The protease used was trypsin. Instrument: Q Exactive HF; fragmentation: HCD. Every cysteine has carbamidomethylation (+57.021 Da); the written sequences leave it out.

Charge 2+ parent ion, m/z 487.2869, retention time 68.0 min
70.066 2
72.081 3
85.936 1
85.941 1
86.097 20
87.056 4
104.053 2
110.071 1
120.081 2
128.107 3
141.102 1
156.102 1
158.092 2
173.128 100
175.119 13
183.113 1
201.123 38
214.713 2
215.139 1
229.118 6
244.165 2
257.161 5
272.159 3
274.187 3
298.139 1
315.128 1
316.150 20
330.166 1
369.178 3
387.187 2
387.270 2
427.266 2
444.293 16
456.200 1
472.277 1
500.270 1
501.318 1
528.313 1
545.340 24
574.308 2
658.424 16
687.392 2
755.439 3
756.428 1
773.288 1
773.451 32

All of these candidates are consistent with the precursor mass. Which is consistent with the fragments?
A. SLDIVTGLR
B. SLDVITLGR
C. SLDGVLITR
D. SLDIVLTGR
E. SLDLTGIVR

It's E: SLDLTGIVR. b and y ions that find a matching peak: 6 for A, 5 for B, 5 for C, 6 for D and 9 for E.

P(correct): 0.99
Assigned peaks:
173.128  a2
201.123  b2
773.451  y7
545.340  y5
316.150  b3
86.097  imm L/I
658.424  y6
444.293  y4
175.119  y1
229.118  int(LD)
257.161  y2-NH3
274.187  y2
72.081  imm V
272.159  int(LTG)
755.439  y7-H2O
387.187  int(DLTG)
158.092  y1-NH3
387.270  y3
427.266  y4-NH3
330.166  int(DLT)
756.428  y7-NH3
298.139  b3-H2O
528.313  y5-NH3
183.113  b2-H2O
215.139  int(LT)